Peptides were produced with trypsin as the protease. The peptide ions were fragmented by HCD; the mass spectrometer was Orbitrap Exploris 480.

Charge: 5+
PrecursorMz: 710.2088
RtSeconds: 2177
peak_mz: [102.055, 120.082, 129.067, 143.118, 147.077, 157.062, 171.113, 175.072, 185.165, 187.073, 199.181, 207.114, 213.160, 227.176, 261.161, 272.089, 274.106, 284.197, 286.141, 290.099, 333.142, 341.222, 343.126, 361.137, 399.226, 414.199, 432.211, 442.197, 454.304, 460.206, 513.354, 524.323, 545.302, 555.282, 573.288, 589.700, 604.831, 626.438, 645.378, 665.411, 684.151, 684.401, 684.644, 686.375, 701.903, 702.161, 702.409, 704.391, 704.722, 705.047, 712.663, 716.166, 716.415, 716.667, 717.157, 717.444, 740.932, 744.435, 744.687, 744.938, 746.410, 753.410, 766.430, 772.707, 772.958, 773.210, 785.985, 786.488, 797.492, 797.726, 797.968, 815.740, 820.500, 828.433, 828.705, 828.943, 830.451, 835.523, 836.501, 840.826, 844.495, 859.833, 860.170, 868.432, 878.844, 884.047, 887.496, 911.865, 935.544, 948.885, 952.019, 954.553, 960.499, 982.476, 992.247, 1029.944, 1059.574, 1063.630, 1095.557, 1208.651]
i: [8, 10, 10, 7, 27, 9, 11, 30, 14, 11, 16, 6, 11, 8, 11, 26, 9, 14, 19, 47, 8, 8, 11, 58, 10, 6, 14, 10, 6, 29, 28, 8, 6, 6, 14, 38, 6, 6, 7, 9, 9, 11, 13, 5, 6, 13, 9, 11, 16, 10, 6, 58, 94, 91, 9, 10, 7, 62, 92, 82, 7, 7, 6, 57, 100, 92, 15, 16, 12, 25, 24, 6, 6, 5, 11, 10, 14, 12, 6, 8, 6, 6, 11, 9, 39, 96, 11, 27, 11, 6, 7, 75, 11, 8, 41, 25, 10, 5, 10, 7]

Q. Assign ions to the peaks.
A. [(513.35, "y4"), (626.44, "y5"), (785.99, "y14 2+"), (524.32, "y14 3+"), (835.52, "y15 2+"), (884.05, "y16 2+"), (589.70, "y16 3+"), (665.41, "y18 3+"), (840.83, "y22 3+"), (859.83, "y23 3+"), (878.84, "y24 3+"), (911.87, "y25 3+"), (935.54, "y26 3+"), (954.55, "y27 3+"), (992.25, "y28 3+"), (1029.94, "y29 3+"), (175.07, "b2"), (290.10, "b3"), (361.14, "b4"), (460.21, "b5"), (573.29, "b6"), (686.38, "b7"), (157.06, "b2-H2O"), (272.09, "b3-H2O"), (343.13, "b4-H2O"), (442.20, "b5-H2O"), (555.28, "b6-H2O"), (147.08, "a2"), (333.14, "a4"), (432.21, "a5"), (274.11, "internal SDA"), (284.20, "internal AVL"), (286.14, "internal DAV"), (341.22, "internal LGAV"), (399.23, "internal DAVL"), (102.06, "imm. E"), (786.49, "y14 2+ isotope"), (860.17, "y23 3+ isotope")]

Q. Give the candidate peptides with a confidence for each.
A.
1. SSDAVLLGAVGGPKWDNLPVHLRPEAGALLPLRK - 99%

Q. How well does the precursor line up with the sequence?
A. Theory gives m/z 710.2040; the error is then +6.8 ppm.